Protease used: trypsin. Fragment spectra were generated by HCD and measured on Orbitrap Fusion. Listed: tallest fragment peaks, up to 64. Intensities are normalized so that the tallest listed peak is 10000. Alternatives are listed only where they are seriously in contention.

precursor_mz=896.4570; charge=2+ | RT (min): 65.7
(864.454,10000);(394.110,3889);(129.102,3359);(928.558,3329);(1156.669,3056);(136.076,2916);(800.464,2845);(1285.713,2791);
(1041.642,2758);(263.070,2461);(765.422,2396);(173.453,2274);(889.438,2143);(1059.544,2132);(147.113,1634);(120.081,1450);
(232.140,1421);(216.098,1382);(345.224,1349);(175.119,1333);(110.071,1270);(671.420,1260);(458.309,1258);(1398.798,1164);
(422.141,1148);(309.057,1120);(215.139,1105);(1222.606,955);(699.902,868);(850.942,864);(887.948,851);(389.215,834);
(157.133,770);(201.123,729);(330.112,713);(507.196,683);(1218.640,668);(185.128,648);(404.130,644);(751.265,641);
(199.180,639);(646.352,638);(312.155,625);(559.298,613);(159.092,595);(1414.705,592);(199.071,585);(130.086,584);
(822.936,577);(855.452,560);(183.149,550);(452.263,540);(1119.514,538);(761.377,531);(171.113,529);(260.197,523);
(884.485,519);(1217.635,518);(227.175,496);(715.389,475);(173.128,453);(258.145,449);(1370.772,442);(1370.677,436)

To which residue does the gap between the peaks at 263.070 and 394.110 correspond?
Measured gap 131.040 versus residue mass 131.040: a match to methionine (M).

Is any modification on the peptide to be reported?
Yes, the peptide has oxidation on M1.

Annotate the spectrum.
y1	175.119
y2	232.140
y3	345.224
y4	458.309
y6	671.420
y7	800.464
y8	928.558
y9	1041.642
y10	1156.669
y11	1285.713
y12	1398.798
y12++	699.902
y13++	765.422
y14++	822.936
b2	263.070
b3	394.110
b4	507.196
b6	751.265
b2-CH4SO	199.071
b3-CH4SO	330.112
parent-CH4SO++	864.454
int. LG	171.113
int. IL-CO	199.180
int. IL	227.175
int. KE	258.145

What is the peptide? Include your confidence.
1. M(+15.99)DMLEDLKENVILGR, almost certain, 99%

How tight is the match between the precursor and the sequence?
m/z (calc) = 896.4526; error = +4.9 ppm.

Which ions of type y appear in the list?
y1, y2, y3, y4, y6, y7, y8, y9, y10, y11, y12, y13 and y14.

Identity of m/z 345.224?
Assignment for m/z 345.224: y3, i.e. the last 3 residues (LGR), charge 1+.